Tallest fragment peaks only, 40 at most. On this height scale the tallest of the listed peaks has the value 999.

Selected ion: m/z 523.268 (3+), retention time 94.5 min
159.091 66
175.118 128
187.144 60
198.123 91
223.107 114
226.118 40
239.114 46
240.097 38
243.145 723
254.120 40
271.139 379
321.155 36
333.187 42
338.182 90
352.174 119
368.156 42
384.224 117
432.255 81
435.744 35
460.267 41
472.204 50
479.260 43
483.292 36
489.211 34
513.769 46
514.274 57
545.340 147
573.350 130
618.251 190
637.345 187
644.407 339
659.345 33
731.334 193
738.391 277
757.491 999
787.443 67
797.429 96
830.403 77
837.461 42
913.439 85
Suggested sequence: SYTHEIVTLWYR
Match confidence: 99%
Chemical formula: C74H106N18O20; Intensity explained: 33%; Backbone bonds with an ion: 8 of 11; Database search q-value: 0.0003; Measured neutral mass: 1566.782 Da
Matched peaks: y1 175.118; y2 338.182; y4 637.345; y5 738.391; y6 837.461; y10++ 659.345; b4 489.211; b5 618.251; b6 731.334; b7 830.403; y2-NH3 321.155; y3-NH3++ 254.120; b8-H2O 913.439; b9-H2O++ 513.769; a2 223.107; int(THE) 368.156; int(HEIV) 479.260; Imm-W 159.091; b9-H2O++ isotope 514.274

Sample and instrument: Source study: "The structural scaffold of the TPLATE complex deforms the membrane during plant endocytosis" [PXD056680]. Biological source: Arabidopsis thaliana. The sample was digested using trypsin.